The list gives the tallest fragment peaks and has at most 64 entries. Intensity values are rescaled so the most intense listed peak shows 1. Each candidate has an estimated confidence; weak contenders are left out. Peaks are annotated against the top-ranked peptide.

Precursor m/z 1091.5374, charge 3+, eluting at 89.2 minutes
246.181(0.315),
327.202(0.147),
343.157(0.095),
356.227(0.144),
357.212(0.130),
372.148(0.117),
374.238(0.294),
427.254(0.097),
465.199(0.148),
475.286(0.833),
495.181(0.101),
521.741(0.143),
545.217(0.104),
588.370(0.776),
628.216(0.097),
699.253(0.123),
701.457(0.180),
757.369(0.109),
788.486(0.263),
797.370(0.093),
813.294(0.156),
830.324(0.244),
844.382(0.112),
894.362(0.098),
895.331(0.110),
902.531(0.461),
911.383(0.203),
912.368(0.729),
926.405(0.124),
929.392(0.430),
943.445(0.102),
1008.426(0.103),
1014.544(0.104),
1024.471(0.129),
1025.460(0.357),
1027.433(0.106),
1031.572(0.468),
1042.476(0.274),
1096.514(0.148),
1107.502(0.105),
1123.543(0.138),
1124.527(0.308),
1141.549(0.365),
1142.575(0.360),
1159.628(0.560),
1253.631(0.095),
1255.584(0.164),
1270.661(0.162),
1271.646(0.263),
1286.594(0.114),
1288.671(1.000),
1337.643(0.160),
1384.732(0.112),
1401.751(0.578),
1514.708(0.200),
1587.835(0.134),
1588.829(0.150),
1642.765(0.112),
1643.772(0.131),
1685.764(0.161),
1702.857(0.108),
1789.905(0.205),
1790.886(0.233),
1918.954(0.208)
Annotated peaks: 246.181 y2 | 327.202 NVL internal | 343.157 NVE internal | 356.227 y3-H2O | 357.212 y3-NH3 | 372.148 b3 | 374.238 y3 | 475.286 y4 | 588.370 y5 | 628.216 b6-NH3 | 699.253 b7-NH3 | 701.457 y6 | 788.486 y7 | 813.294 b8-NH3 | 830.324 b8 | 902.531 y8 | 911.383 b9-H2O | 912.368 b9-NH3 | 929.392 b9 | 1014.544 y9-NH3 | 1024.471 b10-H2O | 1025.460 b10-NH3 | 1031.572 y9 | 1042.476 b10 | 1123.543 b11-H2O | 1124.527 b11-NH3 | 1141.549 b11 | 1159.628 y10 | 1255.584 b12 | 1270.661 y11-H2O | 1271.646 y11-NH3 | 1288.671 y11 | 1337.643 b13-NH3 | 1384.732 y12-NH3 | 1401.751 y12 | 1587.835 y13 | 1588.829 y13 M+1 | 1685.764 b16 | 1702.857 y14 | 1789.905 y15
ID: QNESADANVLVNVESDWLEQENSILTQVK
ID confidence: 0.99
Competing matches: nothing close
Elemental formula: C139H222N38O53 | Monoisotopic mass: 3271.5844 Da | Error: +1.8 ppm | Explained intensity: 78% | Bond coverage: 20 of 28 | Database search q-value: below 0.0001 | Protein match: Dihydropteridine reductase (100114241, A0A7M7G7Z3) | Location: 39-67 | Organism: Nasonia vitripennis | Neutral mass: 3271.590 Da | Order not fixed by the main ion series: Q1-E3, S4-N8, V13-E14, V28-K29

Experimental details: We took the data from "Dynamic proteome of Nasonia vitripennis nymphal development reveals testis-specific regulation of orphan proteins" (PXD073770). Organism: Nasonia vitripennis. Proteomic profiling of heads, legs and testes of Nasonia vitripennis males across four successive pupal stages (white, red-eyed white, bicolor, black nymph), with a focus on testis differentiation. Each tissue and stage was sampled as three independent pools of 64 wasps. The proteins had been digested by trypsin. Spectra from Q Exactive HF.